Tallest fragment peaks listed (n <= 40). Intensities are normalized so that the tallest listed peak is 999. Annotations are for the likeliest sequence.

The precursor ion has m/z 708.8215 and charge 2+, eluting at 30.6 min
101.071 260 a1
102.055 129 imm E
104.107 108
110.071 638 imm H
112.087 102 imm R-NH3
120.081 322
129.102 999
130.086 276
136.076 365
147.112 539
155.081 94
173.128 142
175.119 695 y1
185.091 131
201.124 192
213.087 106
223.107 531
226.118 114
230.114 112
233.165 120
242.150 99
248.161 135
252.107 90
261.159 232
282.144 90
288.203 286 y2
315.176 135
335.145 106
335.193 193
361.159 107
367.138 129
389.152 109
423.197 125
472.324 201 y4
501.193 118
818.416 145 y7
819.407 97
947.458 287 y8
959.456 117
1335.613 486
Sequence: QGM[Oxidation]HEC[Carbamidomethyl]ADAILR
P(correct): 0.90
PTMs: oxidation on M3 and carbamidomethylation on C6
Elemental formula: C56H93N19O20S2
Precursor mass error: -0.1 ppm
Explained intensity: 30%
Bond coverage: 5 of 11
Measured neutral mass: 1415.628 Da

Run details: The specimen is from Schistosoma mansoni. The sample: material: male head; time: adult, 45 days after mouse infection; sex: male. Digestion of the proteins employed trypsin.